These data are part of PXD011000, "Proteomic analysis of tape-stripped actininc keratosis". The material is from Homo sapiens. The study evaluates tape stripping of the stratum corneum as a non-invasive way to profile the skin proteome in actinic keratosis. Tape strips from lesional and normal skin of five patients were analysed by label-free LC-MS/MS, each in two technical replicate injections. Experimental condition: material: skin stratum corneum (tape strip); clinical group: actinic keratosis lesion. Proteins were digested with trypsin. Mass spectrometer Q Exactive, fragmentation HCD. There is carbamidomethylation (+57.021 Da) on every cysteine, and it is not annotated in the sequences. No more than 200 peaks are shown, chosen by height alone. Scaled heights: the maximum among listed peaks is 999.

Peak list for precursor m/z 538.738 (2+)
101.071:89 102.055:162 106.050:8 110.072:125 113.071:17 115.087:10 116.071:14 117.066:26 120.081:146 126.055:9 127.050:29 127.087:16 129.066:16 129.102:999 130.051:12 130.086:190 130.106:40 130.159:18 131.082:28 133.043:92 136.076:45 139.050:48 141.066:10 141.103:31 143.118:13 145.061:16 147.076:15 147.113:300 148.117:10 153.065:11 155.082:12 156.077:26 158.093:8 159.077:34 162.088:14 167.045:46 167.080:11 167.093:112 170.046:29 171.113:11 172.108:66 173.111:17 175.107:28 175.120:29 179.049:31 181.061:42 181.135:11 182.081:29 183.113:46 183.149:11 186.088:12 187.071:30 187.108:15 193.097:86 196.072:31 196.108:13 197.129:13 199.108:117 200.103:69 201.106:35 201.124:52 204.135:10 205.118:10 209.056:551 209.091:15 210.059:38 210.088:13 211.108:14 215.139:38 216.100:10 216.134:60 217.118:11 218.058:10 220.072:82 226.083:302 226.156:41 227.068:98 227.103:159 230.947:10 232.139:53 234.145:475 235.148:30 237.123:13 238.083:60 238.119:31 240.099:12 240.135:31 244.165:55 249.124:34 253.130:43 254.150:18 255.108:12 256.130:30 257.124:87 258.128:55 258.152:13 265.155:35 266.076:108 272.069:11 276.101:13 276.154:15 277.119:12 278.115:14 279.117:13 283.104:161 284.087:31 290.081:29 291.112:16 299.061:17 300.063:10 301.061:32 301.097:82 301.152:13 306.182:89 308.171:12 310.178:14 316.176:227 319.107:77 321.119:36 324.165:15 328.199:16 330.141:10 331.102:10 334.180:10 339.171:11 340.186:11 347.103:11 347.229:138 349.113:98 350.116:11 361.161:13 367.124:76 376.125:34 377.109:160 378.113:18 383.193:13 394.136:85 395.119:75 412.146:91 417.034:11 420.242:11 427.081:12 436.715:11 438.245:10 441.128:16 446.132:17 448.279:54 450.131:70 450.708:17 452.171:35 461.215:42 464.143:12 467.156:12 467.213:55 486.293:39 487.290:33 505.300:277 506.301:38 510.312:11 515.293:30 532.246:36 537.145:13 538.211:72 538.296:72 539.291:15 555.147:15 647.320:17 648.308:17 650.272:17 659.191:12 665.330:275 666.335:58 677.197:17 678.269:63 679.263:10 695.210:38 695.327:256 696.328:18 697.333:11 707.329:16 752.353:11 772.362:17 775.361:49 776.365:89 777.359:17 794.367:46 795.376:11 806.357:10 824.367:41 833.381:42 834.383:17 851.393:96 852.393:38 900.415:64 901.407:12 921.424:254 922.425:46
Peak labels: 147.11: y1+, 234.15: y2+, 347.23: y3+, 448.28: y4+, 505.30: y5+, 665.33: y6+, 794.37: y7+, 851.39: y8+, 226.08: b2+, 283.10: b3+, 412.15: b4+, 129.10: y1-H2O+, 130.09: y1-NH3+, 216.13: y2-H2O+, 217.12: y2-NH3+, 647.32: y6-H2O+, 648.31: y6-NH3+, 324.17: y6-H2O++, 776.37: y7-H2O+, 833.38: y8-H2O+, 209.06: b2-NH3+, 266.08: b3-NH3+, 394.14: b4-H2O+, 395.12: b4-NH3+, 555.15: b5-NH3+, 101.07: a1+, 255.11: a3+, 284.09: int(D(-h2o)GE), 301.10: int(CGT-H2O), 319.11: int(CGT), 347.10: int(GEC), 102.06: imm(E), 133.04: imm(C(cam)), 130.11: y1-H2O+ 13C, 148.12: y1+ 13C, 210.06: b2-NH3+ 13C, 235.15: y2+ 13C, 506.30: y5+ 13C, 666.34: y6+ 13C, 795.38: y7+ 13C, 834.38: y8-H2O+ 13C, 852.39: y8+ 13C
Top candidate: QD(-h2o)GECGTLSK (confidence 0.85)
Calculated mass: 1075.4604 Da | Matched intensity: 49% | Stretches of unproven order: Q1-D2